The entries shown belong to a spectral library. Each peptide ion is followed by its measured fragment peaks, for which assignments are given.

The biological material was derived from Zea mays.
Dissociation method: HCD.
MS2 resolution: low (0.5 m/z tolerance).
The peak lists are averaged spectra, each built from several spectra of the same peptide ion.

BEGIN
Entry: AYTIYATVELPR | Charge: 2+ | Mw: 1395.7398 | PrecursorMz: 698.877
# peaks
129.3 [9.18]
136.0 [36.21] <imm(Y)>
169.2 [7.50]
173.1 [5.00]
175.1 [9.34] <y1>
183.2 [5.95]
187.2 [19.37]
201.2 [10.29]
207.1 [25.61] <a2>
215.2 [8.16]
229.2 [4.69]
235.2 [25.20] <b2>
247.3 [4.60]
249.2 [5.30]
255.2 [8.47] <y2-NH3>
272.2 [15.34] <y2>
318.2 [35.86] <b3-H2O>
319.2 [4.66]
336.2 [27.91] <b3>
360.2 [5.51]
385.3 [18.51] <y3>
403.3 [12.88]
431.3 [12.72] <b4-H2O>
449.3 [4.71] <b4>
498.6 [5.13]
514.4 [16.26] <y4>
613.4 [20.07] <y5>
614.5 [6.18] <y5 13C>
714.5 [32.23] <y6>
715.5 [6.93] <y6 13C>
767.5 [5.48] <y7-H2O>
785.6 [52.73] <y7>
786.6 [14.04] <y7 13C>
930.6 [6.85] <y8-H2O>
948.6 [100.00] <y8>
949.6 [33.94] <y8 13C>
1061.7 [18.08] <y9>
1062.7 [7.91] <y9 13C>
1162.7 [13.65] <y10>
1163.7 [4.72] <y10 13C>
END
Certainty: high, 99%